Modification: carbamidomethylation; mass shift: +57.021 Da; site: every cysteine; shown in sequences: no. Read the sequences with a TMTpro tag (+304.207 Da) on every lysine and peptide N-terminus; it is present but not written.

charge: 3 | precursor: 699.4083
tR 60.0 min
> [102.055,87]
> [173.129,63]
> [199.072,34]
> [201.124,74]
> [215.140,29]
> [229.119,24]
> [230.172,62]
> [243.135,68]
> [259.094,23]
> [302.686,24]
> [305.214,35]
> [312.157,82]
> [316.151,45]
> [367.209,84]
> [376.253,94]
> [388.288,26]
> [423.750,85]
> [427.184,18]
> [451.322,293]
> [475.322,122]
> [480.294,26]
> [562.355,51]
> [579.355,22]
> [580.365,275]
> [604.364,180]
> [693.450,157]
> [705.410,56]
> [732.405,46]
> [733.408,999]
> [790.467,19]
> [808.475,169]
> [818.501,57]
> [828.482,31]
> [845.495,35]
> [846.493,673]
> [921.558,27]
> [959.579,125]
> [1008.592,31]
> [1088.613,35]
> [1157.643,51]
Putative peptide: AVEELLESLDLEK
Est. probability: 99%
Protein match: Unconventional myosin-XVIIIa (Myo18a, Q9JMH9); Protein's organism: Mus musculus; Observed mass: 2095.203 Da; Order taken from the database: none
Peak labels:
mz,ion
733.408,b4
846.493,b5
451.322,y1
580.365,y2
604.364,b3
808.475,y4
693.450,y3
959.579,b6
475.322,b2
376.253,b1
102.055,E immonium
201.124,int SL
243.135,int EL
173.129,int SL-CO
818.501,a5
705.410,a4
562.355,y2-H2O
1157.643,b8-H2O
316.151,int SLD
305.214,whole tag
1088.613,b7
1008.592,y6
828.482,b5-H2O
215.140,int EL-CO
921.558,y5
229.119,int VE
259.094,int EE
790.467,y4-H2O

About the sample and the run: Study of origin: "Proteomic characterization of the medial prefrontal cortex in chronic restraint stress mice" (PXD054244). This one is from Mus musculus. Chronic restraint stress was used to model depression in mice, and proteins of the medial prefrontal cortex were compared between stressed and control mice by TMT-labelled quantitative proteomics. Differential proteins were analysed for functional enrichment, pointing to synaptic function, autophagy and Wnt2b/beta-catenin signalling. Experimental condition: material: medial prefrontal cortex. Proteins were proteolysed with trypsin. Acquisition instrument: Orbitrap Fusion Lumos.